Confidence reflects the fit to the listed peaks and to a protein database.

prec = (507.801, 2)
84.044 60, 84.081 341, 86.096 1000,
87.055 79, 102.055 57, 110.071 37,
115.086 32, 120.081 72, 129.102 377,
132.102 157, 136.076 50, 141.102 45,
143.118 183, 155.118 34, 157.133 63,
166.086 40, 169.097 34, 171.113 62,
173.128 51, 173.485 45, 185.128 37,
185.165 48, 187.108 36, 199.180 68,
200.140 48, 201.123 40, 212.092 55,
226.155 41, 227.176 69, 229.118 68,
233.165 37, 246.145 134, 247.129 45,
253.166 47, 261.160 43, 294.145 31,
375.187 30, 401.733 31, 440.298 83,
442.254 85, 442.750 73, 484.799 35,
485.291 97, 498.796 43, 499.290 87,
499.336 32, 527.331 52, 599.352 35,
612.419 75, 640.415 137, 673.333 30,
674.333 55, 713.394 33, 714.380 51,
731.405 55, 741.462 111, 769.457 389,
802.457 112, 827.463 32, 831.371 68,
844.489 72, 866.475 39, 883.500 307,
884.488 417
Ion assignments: 132.10 (y1), 246.15 (y2), 375.19 (y3), 731.41 (y6), 844.49 (y7), 171.11 (b2), 440.30 (b4), 527.33 (b5), 640.42 (b6), 769.46 (b7), 883.50 (b8), 442.25 (b8++), 229.12 (y2-NH3), 713.39 (y6-H2O), 714.38 (y6-NH3), 827.46 (y7-NH3), 866.48 (b8-NH3), 143.12 (a2), 499.34 (a5), 612.42 (a6), 741.46 (a7), 498.80 (p-H2O++), 499.29 (p-NH3++), 173.13 (int(SL-CO)), 199.18 (int(LI-CO)), 201.12 (int(SL)), 227.18 (int(LI)), 84.04 (E-H2O immonium), 86.10 (L/I immonium), 87.06 (N immonium), 102.06 (E immonium)
Proposed sequence: GLIRSLENI 0.99
Mods: none; Explained intensity: 59%; Backbone bonds with an ion: 7 of 8; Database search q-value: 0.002; Source protein: Kinesin-like protein KIF14 (KIF14, Q15058); Residues: 1462-1470; Taxon: Homo sapiens; Observed mass: 1013.587 Da; Order not fixed by the main ion series: G1-L2

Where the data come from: The sample is from Homo sapiens. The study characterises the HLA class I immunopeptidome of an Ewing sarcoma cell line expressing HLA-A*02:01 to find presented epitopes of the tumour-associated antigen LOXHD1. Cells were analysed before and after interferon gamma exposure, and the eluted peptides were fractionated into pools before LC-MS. The analysis was done without digesting the sample with a protease. The instrument in this experiment was Orbitrap Fusion; ions were fragmented by HCD.